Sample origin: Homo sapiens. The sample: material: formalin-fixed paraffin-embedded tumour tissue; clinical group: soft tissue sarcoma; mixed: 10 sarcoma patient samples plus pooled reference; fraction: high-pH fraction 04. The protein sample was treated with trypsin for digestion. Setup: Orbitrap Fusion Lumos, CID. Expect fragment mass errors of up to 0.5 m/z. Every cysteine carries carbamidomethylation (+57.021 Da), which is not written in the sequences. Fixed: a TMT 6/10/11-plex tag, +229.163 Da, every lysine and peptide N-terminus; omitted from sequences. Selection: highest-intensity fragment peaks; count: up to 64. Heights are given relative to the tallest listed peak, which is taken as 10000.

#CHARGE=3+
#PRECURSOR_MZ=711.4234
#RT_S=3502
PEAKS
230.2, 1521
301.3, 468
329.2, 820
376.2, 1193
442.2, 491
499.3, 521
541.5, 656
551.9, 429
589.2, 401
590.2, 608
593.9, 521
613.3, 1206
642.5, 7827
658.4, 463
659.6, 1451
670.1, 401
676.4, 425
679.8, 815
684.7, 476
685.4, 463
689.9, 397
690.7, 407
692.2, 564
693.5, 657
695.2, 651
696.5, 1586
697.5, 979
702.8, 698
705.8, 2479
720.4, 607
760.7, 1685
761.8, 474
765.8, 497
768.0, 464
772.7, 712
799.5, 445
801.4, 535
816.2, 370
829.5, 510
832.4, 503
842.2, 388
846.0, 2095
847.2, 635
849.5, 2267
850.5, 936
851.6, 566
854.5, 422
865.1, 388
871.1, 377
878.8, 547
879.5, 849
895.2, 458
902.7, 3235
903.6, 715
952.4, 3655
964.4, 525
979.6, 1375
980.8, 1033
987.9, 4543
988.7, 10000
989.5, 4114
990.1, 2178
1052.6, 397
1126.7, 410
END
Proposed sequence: no reliable match
Neutral mass: 2131.248 Da